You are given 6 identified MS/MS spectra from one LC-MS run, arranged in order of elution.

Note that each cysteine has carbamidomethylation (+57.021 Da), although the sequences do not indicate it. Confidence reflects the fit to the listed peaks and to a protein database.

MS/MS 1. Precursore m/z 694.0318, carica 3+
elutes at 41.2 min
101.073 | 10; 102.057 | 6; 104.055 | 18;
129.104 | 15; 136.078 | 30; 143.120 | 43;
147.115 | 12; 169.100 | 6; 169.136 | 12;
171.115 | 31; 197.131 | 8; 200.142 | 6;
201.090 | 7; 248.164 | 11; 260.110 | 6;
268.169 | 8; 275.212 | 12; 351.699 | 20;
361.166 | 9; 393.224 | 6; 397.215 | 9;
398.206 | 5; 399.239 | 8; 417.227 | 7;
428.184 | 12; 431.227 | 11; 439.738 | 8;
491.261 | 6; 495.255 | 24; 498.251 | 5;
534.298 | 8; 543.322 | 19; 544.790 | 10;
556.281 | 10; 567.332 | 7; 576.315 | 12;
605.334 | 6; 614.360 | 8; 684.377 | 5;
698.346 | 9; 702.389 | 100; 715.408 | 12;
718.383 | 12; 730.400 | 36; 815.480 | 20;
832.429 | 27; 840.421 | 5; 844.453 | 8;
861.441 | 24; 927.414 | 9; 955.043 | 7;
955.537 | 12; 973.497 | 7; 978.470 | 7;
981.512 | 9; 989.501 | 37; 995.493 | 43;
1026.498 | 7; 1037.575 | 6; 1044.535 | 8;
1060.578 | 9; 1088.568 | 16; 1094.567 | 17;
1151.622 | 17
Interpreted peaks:
ion	m/z
imm(E)	102.06
y1-H2O	129.10
y1	147.12
y5	543.32
y6	614.36
y7	715.41
b9	840.42
y8	844.45
y9	973.50
y10	1044.54
Hits:
1. AAPVAEETAPVAEETAPVAEK (confidence 0.90)
Share of listed intensity explained: 11% | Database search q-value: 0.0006
Apparently also in the isolation window: LERPAYMQVYNNEQVTK (3+), giving y2 248.16, b3 399.24, b5 567.33, y6 718.38, b6 730.40, y7 832.43, b7 861.44, b8 989.50, y8 995.49, b9 1088.57, y9 1094.57

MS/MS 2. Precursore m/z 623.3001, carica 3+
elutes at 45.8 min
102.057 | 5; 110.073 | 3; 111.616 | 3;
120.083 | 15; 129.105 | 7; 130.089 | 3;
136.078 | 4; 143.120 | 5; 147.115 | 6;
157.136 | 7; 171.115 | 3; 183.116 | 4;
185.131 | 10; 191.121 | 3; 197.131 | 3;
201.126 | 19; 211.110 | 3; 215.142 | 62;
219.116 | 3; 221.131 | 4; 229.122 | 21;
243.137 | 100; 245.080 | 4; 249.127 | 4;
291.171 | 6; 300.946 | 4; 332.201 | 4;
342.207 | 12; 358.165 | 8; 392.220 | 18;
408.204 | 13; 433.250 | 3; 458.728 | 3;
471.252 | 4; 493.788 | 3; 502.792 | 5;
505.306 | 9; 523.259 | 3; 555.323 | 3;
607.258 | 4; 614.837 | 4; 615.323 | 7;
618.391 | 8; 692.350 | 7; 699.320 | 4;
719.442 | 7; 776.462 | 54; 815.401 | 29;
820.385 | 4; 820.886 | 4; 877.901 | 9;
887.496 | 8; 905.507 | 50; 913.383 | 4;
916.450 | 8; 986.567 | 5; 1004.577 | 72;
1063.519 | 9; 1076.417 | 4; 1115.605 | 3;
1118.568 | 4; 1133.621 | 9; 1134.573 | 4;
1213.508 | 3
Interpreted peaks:
ion	m/z
imm(E)	102.06
imm(H)	110.07
y1-H2O	129.11
y1-NH3	130.09
imm(Y)	136.08
y1	147.12
a2	201.13
b2-H2O	211.11
b2	229.12
b3	358.17
b4	471.25
y9 2+	607.26
y11 2+	699.32
y13 2+	820.39
y13 2+ isotope	820.89
y14 2+	877.90
y7	913.38
y9	1213.51
Hits:
1. IDEILAHYAECNYEK (confidence 0.90)
Share of listed intensity explained: 16% | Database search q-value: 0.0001
Apparently also in the isolation window: LEVEGTLITGSK (2+), giving b2 243.14, y3 291.17, b3 342.21, y4 392.22, y5 505.31, y6 618.39, y7 719.44, y8 776.46, y9 905.51, y10 1004.58, y11 1133.62

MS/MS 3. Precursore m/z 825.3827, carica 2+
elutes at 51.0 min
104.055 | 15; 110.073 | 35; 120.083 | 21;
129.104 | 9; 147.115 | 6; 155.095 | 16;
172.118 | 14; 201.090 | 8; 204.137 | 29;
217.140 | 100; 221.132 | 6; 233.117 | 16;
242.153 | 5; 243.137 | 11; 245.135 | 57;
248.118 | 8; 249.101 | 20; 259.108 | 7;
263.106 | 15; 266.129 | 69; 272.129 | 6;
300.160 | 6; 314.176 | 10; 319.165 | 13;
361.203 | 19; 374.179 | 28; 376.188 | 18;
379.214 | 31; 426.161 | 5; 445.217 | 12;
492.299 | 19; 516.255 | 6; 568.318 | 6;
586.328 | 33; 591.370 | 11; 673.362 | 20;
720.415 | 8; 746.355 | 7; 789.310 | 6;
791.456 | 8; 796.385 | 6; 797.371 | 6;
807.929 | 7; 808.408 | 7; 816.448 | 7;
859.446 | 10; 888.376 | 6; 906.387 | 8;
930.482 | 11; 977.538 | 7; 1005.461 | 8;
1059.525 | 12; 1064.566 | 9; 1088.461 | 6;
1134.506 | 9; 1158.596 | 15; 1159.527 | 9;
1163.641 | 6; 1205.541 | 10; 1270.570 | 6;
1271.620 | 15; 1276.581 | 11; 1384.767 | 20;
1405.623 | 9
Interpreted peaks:
ion	m/z
imm(M)	104.06
imm(H)	110.07
imm(F)	120.08
a2	217.14
y2	233.12
b2	245.14
internal EAA	272.13
internal AEV	300.16
internal LEA	314.18
b3	374.18
internal CHQ	426.16
b4	445.22
b5	516.26
y6	746.36
y7-H2O	888.38
y7	906.39
y8	1005.46
y9	1134.51
y10	1205.54
b11	1270.57
y11	1276.58
y12	1405.62
Hits:
1. MLEAAEVCHQTFDV (confidence 0.99)
Share of listed intensity explained: 41% | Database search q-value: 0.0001

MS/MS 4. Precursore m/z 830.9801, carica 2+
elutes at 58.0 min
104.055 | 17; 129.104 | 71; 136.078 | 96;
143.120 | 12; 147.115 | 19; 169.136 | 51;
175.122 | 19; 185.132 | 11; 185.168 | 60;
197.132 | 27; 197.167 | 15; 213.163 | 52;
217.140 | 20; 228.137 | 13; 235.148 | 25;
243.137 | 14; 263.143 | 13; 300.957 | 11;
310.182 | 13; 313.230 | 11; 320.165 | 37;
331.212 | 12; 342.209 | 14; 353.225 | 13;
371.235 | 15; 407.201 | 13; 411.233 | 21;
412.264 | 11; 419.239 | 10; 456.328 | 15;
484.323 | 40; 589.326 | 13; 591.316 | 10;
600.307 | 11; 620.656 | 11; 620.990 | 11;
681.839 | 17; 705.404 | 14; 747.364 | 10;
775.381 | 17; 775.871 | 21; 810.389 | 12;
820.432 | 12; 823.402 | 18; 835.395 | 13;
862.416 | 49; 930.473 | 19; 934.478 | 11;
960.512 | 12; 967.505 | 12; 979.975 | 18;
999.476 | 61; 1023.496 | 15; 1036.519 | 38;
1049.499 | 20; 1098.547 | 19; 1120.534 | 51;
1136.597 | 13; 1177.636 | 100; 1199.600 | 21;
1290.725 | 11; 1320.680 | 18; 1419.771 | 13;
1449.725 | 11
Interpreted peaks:
ion	m/z
y1	175.12
b3-H2O	353.23
b3	371.24
b7-H2O 2+	412.26
a4	456.33
b4	484.32
y11 2+	589.33
y7	705.40
y8	820.43
y9	967.51
y11	1177.64
y12	1290.73
y13	1419.77
Hits:
1. KLELPLFDVSSSGIR (confidence 0.90)
Share of listed intensity explained: 20% | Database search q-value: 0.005

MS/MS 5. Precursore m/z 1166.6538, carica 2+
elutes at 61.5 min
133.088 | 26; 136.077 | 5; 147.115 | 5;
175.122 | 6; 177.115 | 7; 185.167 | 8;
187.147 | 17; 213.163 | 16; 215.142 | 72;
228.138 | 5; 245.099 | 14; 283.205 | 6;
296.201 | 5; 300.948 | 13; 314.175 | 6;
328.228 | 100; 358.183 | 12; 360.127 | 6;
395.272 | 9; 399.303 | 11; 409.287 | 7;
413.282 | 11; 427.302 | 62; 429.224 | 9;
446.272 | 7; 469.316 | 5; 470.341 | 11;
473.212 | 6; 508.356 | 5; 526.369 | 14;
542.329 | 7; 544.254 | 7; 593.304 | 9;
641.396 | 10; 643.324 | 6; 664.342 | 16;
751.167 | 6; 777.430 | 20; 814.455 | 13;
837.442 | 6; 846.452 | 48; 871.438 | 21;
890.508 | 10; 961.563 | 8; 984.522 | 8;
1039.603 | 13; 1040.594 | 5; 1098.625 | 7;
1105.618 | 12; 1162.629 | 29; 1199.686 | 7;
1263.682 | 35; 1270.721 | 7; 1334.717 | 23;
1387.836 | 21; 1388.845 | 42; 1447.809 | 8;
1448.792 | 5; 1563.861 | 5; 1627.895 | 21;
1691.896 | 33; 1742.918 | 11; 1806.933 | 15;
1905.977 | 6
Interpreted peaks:
ion	m/z
y1	147.12
internal IV-CO	185.17
a2	187.15
internal IV	213.16
b2	215.14
internal PM[Oxidation]	245.10
internal VVD	314.18
b3	328.23
internal PM[Oxidation]L	358.18
internal DPM[Oxidation]	360.13
a4	399.30
b4-H2O	409.29
b4	427.30
internal PM[Oxidation]LA	429.22
y4	446.27
internal DPM[Oxidation]L	473.21
b5-H2O	508.36
b5	526.37
y5	593.30
b6	641.40
y6	664.34
y7	777.43
y17-CH4SO 2+	814.46
y17-H2O 2+	837.44
y17 2+	846.45
y8	890.51
y12-CH4SO	1098.63
y11	1105.62
y12	1162.63
y13-CH4SO	1199.69
y13	1263.68
y14-CH4SO	1270.72
y14	1334.72
y15	1447.81
y17-CH4SO	1627.90
y17	1691.90
y18-CH4SO	1742.92
y18	1806.93
Hits:
1. TLIVVDPM[Oxidation]LATGGSAILAM[Oxidation]DALK (confidence 0.90)
Share of listed intensity explained: 73% | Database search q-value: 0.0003

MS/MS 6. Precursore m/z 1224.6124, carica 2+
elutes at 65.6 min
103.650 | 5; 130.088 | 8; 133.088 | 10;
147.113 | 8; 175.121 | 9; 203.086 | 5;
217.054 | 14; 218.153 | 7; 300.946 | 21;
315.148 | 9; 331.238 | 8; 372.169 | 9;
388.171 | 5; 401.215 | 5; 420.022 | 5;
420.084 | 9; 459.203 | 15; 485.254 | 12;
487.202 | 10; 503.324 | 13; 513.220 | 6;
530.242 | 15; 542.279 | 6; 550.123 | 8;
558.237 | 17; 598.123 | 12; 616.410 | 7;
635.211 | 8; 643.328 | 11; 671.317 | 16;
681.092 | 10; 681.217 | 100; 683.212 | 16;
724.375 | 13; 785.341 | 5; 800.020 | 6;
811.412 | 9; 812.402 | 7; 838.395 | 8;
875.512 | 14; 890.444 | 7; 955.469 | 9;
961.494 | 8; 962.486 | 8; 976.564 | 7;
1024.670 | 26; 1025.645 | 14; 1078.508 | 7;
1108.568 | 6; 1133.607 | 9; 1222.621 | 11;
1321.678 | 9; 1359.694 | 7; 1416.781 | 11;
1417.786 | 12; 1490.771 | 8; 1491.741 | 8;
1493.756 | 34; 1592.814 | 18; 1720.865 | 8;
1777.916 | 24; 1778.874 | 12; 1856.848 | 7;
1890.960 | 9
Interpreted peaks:
ion	m/z
y1-NH3	130.09
y1	147.11
y2	218.15
internal GWA	315.15
y3	331.24
internal GGWA	372.17
a5	459.20
b5	487.20
y5	503.32
a6	530.24
b6	558.24
y6	616.41
a7	643.33
b7	671.32
b10-H2O	838.40
y9	875.51
b11	955.47
y10	976.56
y12	1222.62
y13	1321.68
y15	1493.76
y16	1592.81
y18	1720.87
y19	1777.92
y20	1890.96
Hits:
1. ADGGWALGGAVGDVDMTGMAITALAK (confidence 0.99)
Share of listed intensity explained: 40% | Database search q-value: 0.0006

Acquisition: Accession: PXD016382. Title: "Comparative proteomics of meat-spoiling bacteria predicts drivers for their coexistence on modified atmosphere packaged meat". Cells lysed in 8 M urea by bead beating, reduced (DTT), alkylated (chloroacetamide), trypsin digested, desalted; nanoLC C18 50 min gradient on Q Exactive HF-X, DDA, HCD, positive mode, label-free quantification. The sample: material: bacterial cells; medium: meat simulation medium; time: exponential growth phase. Proteins were proteolysed with trypsin. Recorded with HCD fragmentation (instrument: Q Exactive HF-X).